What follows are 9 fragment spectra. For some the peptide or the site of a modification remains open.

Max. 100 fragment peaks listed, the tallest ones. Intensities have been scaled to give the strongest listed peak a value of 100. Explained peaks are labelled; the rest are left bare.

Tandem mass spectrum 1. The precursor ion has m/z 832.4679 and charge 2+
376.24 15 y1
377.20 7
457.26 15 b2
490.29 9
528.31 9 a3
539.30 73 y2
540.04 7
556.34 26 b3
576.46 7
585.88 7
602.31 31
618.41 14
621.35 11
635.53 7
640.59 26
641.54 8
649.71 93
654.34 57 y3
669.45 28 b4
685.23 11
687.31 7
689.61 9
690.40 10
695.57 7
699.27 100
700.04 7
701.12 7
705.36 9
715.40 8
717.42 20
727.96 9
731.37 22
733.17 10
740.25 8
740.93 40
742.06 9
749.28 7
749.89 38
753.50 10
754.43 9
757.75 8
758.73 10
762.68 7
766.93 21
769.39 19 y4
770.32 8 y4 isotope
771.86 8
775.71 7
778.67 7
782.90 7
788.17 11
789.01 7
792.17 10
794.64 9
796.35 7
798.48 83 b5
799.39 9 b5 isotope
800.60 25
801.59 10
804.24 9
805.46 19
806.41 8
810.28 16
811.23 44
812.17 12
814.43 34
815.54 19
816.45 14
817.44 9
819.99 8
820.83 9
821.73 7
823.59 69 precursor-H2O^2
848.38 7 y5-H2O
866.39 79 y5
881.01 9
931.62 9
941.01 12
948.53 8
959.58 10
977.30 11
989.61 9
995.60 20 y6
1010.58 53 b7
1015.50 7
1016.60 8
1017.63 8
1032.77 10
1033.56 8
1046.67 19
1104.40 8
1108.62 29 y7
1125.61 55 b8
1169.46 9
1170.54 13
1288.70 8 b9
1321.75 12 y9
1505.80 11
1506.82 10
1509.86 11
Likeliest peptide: [TMT6plex]-LNVIEPN[Deamidated]DYK[TMT6plex] [near certain, 99%]
Molecular formula: C70[13C]8H124N14[15N]2O23
Theoretical neutral mass: 1662.9234 Da
Precursor mass error: -1.3 ppm

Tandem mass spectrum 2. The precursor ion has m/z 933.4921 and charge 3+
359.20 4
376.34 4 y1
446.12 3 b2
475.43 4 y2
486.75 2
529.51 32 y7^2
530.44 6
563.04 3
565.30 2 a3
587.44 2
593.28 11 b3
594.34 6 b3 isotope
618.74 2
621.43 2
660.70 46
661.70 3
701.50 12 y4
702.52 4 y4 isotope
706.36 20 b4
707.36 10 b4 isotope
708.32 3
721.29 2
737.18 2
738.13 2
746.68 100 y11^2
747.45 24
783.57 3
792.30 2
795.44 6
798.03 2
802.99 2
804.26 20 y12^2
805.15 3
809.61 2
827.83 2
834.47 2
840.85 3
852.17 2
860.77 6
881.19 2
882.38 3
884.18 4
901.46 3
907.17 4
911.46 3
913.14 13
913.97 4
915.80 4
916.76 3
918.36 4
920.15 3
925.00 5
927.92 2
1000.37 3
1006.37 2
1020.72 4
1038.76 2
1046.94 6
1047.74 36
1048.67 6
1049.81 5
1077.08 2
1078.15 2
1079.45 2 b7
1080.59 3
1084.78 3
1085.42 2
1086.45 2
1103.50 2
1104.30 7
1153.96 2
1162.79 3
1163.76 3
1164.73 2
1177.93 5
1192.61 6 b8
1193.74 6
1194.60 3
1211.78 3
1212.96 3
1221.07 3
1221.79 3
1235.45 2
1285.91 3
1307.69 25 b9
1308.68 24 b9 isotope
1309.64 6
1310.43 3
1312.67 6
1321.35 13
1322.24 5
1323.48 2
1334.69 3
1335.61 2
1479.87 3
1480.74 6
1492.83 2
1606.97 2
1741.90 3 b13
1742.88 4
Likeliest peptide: [TMT6plex]-ESFLPEFIN[Deamidated]GDFDSIRPEVK[TMT6plex] [very likely, 90%]
Molecular formula: C123[13C]8H198N26[15N]2O39
Theoretical neutral mass: 2797.4580 Da
Precursor mass error: -1.3 ppm
Species: Rattus norvegicus

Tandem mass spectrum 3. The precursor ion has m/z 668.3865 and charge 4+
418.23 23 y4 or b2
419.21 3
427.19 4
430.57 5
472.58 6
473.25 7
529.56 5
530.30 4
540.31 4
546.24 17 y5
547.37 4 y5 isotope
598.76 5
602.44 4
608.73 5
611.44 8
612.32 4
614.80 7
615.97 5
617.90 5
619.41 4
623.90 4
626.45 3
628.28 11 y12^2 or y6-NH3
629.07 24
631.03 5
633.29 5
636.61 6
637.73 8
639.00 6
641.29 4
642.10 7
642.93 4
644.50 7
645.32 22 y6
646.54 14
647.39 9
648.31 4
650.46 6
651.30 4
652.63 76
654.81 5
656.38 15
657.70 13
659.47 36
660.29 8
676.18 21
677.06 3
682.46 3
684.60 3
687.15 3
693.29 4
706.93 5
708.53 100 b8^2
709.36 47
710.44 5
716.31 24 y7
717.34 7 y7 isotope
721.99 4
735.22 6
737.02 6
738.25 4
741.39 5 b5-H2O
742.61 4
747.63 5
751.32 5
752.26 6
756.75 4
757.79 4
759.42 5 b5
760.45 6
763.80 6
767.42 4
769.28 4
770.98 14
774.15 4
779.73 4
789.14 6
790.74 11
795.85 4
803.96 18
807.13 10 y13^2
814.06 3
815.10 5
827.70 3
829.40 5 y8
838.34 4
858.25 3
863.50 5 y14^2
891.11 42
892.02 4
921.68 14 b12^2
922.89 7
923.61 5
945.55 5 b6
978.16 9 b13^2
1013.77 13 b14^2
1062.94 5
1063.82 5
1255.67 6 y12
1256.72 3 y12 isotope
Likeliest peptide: [TMT6plex]-TSLLDWLK[TMT6plex]PNSQLAVQGVSR [near certain, 99%]
Molecular formula: C114[13C]8H202N30[15N]2O34
Theoretical neutral mass: 2669.5270 Da
Precursor mass error: -3.8 ppm
Species: Rattus norvegicus

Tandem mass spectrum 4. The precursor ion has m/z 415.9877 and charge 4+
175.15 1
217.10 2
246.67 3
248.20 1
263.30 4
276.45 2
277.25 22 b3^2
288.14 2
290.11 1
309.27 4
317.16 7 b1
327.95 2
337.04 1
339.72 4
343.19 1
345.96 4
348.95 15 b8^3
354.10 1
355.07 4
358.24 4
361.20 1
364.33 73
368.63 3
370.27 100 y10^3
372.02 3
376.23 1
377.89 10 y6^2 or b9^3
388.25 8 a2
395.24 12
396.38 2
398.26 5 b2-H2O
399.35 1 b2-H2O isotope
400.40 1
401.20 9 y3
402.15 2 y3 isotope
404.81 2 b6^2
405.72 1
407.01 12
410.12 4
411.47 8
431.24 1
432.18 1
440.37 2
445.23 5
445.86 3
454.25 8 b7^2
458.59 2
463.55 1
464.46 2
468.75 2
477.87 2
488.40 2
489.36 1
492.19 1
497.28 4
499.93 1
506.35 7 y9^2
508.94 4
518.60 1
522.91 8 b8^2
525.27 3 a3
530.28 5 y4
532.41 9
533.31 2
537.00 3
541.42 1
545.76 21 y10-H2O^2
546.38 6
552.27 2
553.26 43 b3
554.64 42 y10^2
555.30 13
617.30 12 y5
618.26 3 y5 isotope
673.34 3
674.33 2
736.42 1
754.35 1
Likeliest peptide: [TMT6plex]-SVHPGTVHSELIR [near certain, 99%]
Molecular formula: C70[13C]4H122N21[15N]O21
Theoretical neutral mass: 1659.9259 Da
Precursor mass error: -2.6 ppm

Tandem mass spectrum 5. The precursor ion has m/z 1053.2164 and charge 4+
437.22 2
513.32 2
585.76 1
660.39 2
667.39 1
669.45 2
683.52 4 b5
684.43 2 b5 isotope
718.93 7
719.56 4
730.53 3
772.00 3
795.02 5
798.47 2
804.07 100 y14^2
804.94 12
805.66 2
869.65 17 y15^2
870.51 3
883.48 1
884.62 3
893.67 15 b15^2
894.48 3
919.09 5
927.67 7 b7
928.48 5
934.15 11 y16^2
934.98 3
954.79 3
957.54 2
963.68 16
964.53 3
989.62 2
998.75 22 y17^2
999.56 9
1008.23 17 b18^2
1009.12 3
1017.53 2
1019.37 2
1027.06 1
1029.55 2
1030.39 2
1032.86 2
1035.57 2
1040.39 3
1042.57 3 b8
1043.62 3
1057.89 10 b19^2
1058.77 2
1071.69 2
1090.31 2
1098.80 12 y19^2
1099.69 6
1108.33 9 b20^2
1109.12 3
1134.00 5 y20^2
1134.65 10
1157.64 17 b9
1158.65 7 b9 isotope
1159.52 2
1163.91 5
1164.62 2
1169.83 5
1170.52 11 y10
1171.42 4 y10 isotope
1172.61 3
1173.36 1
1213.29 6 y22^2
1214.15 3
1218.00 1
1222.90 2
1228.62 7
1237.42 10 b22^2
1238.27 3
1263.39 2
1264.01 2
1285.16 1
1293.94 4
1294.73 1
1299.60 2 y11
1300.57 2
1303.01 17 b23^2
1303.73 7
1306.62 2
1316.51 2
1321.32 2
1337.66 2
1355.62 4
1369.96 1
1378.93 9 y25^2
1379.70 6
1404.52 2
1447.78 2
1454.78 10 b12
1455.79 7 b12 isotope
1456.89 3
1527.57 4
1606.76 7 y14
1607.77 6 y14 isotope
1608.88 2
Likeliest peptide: [TMT6plex]-LGLGIDEDDPTVDDTSAAVTEEMPPLEGDDDTSRM[Oxidation]EE [near certain, 99%]
Molecular formula: C169[13C]4H274N41[15N]O75S2
Theoretical neutral mass: 4208.8464 Da
Precursor mass error: -2.3 ppm

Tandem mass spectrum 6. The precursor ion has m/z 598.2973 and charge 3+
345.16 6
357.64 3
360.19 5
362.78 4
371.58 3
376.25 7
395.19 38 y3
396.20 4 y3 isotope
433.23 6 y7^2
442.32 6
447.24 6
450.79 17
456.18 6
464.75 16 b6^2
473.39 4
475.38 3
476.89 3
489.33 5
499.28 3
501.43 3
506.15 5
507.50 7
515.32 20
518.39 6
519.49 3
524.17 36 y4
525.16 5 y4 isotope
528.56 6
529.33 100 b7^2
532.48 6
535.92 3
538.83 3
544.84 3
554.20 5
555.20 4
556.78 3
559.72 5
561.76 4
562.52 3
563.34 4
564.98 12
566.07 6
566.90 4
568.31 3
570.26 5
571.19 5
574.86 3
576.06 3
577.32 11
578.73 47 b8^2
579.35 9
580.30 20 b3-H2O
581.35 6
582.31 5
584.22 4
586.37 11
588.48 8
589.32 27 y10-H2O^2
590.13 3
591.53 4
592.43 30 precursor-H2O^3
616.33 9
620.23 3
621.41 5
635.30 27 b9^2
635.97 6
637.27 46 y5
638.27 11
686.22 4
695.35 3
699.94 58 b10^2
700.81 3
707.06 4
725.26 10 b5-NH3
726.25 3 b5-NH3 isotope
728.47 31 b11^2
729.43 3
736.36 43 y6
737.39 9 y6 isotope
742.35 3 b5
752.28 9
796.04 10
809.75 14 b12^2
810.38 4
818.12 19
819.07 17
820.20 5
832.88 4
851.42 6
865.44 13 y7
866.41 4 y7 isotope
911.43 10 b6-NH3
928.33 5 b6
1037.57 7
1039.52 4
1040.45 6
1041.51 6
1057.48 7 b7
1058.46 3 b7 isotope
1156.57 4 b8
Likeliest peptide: [TMT6plex]-RDD[Dehydrated]GSWEVIEGYR [toss-up, 50%] / [TMT6plex]-RD[Dehydrated]DGSWEVIEGYR [long shot, 25%] / [TMT6plex]-RDDGS[Dehydrated]WEVIEGYR [long shot, 10%]
The site of the modification is ambiguous.
Species: Rattus norvegicus

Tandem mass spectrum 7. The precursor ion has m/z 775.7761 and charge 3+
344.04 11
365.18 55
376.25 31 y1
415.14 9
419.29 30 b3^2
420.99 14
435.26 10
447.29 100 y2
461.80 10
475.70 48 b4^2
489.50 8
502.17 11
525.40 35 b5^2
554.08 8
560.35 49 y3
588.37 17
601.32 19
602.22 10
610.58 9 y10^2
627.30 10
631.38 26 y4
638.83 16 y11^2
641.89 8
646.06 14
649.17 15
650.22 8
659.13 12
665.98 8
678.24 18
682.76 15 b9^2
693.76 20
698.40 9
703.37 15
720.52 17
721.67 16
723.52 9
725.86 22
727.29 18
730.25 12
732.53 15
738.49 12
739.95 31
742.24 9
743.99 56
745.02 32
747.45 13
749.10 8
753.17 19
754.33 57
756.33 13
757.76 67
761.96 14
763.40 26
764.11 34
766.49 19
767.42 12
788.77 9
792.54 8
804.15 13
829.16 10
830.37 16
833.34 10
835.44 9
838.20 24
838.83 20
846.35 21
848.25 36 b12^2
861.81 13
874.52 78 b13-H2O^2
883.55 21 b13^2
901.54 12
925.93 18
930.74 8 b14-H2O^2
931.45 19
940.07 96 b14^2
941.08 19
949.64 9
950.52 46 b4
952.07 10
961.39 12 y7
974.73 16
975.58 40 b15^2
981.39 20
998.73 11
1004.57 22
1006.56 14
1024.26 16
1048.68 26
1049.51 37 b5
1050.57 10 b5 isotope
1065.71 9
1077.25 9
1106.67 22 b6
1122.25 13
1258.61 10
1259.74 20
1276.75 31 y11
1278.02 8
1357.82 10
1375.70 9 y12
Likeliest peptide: [TMT6plex]-K[TMT6plex]VC[Trioxidation]IVGSGNWGSAIAK[TMT6plex] [very likely, 90%]
Molecular formula: C94[13C]12H176N23[15N]3O29S
Theoretical neutral mass: 2324.3131 Da
Precursor mass error: -2.8 ppm
Species: Rattus norvegicus

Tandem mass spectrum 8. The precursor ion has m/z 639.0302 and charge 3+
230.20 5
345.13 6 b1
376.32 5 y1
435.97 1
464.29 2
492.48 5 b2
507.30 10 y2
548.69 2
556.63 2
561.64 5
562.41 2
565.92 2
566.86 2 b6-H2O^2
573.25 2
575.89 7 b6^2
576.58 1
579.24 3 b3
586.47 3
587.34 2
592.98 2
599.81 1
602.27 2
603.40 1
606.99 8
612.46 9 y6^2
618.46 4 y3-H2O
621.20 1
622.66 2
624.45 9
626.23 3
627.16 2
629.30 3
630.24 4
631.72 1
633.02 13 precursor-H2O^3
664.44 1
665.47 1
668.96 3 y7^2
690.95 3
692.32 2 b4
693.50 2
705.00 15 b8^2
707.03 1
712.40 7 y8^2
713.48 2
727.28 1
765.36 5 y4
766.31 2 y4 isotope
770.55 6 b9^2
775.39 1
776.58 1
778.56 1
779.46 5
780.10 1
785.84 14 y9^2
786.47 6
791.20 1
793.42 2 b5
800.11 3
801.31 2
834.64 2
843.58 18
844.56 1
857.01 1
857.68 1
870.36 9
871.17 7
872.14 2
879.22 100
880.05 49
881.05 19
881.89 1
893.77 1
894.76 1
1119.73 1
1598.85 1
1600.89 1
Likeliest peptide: [TMT6plex]-DFSLTK[TMT6plex]EEMK[TMT6plex] [near certain, 99%]
Molecular formula: C77[13C]12H146N15[15N]3O25S
Theoretical neutral mass: 1914.0741 Da
Precursor mass error: -2.8 ppm
Species: Rattus norvegicus

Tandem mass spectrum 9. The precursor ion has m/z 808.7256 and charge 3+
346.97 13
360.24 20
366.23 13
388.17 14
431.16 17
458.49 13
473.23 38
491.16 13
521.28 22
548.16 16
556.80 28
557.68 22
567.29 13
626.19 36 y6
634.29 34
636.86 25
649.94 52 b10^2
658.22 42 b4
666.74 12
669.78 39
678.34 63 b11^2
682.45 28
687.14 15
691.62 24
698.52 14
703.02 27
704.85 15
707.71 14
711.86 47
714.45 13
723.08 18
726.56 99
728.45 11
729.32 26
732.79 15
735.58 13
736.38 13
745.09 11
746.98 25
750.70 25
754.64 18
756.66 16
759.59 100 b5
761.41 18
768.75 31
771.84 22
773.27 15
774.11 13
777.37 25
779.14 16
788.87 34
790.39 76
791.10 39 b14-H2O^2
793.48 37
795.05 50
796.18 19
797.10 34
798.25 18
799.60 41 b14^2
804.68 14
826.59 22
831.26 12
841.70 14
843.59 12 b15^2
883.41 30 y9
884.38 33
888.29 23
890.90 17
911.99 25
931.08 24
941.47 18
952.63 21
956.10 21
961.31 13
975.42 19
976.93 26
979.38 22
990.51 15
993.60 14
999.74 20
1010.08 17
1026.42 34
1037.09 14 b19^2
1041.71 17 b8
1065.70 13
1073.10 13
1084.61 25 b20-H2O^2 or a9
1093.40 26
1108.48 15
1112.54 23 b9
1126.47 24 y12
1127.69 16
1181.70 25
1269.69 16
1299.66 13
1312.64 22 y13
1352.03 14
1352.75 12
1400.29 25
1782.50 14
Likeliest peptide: [TMT6plex]-EVTVTPNAAWGGEGSLGC[Carbamidomethyl]GIGY [very likely, 90%]
Molecular formula: C103[13C]4H163N26[15N]O35S
Theoretical neutral mass: 2423.1630 Da
Precursor mass error: -3.3 ppm
Species: Rattus norvegicus

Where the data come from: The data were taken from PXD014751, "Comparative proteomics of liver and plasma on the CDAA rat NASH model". The origin of the sample is Rattus norvegicus. Sample details: strain: Han Wistar (RjHan:WI); time: 12 weeks on diet; diet: CDAA and CSAA animals mixed in one TMT plex. The enzyme used for digestion was trypsin. Spectra were acquired by CID fragmentation; the instrument was Orbitrap Fusion Lumos. MS2 resolution: low (0.5 m/z tolerance).